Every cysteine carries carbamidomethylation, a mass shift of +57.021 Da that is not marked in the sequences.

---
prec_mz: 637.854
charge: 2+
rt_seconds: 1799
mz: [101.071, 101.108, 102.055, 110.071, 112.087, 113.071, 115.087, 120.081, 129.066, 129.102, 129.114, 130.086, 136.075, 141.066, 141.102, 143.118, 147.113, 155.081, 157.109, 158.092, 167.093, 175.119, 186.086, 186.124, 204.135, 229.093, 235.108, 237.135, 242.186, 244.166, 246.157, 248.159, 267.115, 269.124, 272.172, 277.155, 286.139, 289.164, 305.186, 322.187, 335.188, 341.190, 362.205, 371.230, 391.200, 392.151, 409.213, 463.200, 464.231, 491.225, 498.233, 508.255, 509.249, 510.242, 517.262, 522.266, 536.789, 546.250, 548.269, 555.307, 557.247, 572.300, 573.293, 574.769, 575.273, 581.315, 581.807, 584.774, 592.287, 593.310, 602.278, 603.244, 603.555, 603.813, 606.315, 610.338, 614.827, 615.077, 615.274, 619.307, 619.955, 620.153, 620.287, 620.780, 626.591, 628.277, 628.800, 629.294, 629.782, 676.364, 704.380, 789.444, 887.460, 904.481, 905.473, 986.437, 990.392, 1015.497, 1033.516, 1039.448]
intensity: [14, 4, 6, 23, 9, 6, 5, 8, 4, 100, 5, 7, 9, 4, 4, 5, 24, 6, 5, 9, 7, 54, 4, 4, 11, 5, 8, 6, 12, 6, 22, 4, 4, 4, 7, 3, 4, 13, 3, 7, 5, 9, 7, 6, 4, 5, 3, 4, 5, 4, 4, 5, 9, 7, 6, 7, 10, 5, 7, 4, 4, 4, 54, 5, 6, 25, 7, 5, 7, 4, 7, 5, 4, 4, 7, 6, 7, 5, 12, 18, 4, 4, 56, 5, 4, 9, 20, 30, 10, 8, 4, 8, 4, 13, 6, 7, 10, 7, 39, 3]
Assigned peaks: 101.108 [K immonium] | 102.055 [E immonium] | 129.102 [y1-H2O+] | 130.086 [y1-NH3+] | 147.113 [y1+] | 186.124 [y2-H2O+] | 204.135 [y2+] | 242.186 [b2+] | 305.186 [y3+] | 371.230 [b3+] | 508.255 [y9-H2O++] | 517.262 [y9++] | 548.269 [y5+] | 572.300 [y10-H2O++] | 581.315 [y10++] | 676.364 [y6+] | 789.444 [y7+] | 904.481 [y8+] | 1015.497 [y9-H2O+] | 1033.516 [y9+]
Best match: LKEDLKENTGK
Reliability: 99%
Mods: none | Theoretical neutral mass: 1273.6878 Da | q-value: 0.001 | Observed mass: 1273.693 Da | Order taken from the database: E7-N8

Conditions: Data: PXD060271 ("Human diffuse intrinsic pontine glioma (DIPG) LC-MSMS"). Species: Homo sapiens. The sample: material: cells; extract: anti-Flag immunoprecipitation. Peptides were produced with trypsin as the protease. Spectra were acquired by HCD fragmentation; the instrument was Q Exactive HF.